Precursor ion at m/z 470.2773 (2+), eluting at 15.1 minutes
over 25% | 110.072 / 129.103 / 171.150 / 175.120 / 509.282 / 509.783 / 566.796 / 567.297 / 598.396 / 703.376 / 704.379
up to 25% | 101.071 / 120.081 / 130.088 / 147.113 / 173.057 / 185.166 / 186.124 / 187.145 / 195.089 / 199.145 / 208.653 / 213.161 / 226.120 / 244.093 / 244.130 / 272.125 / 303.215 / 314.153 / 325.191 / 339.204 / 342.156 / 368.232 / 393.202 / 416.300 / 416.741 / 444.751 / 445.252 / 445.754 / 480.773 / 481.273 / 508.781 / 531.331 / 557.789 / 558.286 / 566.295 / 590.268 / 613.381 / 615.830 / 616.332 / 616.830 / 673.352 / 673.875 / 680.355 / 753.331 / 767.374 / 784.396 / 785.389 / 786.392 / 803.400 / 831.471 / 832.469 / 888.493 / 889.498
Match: FGHPLQIK
Assignment confidence: fairly high, 90%
Mods: none
Share of listed intensity explained: 24%
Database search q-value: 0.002
Protein: Acetolactate synthase (ilvB, Q6LZH8)
Matched peaks: 147.11 = y1, 598.40 = y5, 368.23 = y6(2+), 342.16 = b3, 680.36 = b6, 129.10 = y1-H2O, 130.09 = y1-NH3, 101.07 = immonium Q, 110.07 = immonium H, 120.08 = immonium F

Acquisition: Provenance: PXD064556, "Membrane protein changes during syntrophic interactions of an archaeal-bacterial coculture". The study's record names Nitratidesulfovibrio vulgaris str. Hildenborough and Methanococcus maripaludis S2. Sample conditions: material: whole cells; medium: CCMA medium, anaerobic, 37 °C; time: stationary phase. The sample was digested using trypsin. For these measurements the instrument was Orbitrap Exploris 480 and fragmentation was done by HCD.